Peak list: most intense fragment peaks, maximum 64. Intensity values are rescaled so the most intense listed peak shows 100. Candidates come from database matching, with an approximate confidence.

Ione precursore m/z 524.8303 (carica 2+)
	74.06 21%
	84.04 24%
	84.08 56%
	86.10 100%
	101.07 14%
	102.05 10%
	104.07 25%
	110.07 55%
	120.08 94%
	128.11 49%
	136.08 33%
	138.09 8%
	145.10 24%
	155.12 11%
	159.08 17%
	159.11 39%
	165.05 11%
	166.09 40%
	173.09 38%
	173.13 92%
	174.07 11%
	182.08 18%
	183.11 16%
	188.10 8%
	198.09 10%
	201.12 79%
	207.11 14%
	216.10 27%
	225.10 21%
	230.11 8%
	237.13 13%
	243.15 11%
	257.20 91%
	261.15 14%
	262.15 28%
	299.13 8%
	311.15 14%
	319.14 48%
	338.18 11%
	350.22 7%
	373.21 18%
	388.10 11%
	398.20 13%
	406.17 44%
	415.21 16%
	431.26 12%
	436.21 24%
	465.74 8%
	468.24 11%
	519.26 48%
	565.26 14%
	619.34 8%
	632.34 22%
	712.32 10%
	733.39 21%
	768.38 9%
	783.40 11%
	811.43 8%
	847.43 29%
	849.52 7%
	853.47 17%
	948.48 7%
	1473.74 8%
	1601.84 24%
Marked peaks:
  182.08 y1
  338.18 y2
  849.52 y7
  243.15 b5^2+
  183.11 b2-NH3
  74.06 imm(T)
  84.08 imm(K-NH3)
  86.10 imm(L/I)
  136.08 imm(Y)
First choice: KAALTIIRY
Conf.: 90%
Chemical formula: C49H85N13O12
Precursor error: +1.9 ppm
Share of listed intensity explained: 17%
Bond coverage: 4 of 8
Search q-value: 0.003
Observed mass: 1047.646 Da
Order taken from the database: K1-A2, A3-T5

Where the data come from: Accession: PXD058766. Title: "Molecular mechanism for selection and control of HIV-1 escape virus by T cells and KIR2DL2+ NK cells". The study's record names Homo sapiens and Human immunodeficiency virus 1. Sample conditions: strain: CD4.221-C*12:02; material: B lymphoblastoid cells; treatment: HIV-1 NL4-3 infection; genotype: virus wild type; time: 3 days post infection; extract: HLA class I peptides (W6/32 immunoprecipitation); fraction: odd fraction pool. Data were acquired on peptides that had not been treated with a protease. The instrument in this experiment was Q Exactive HF.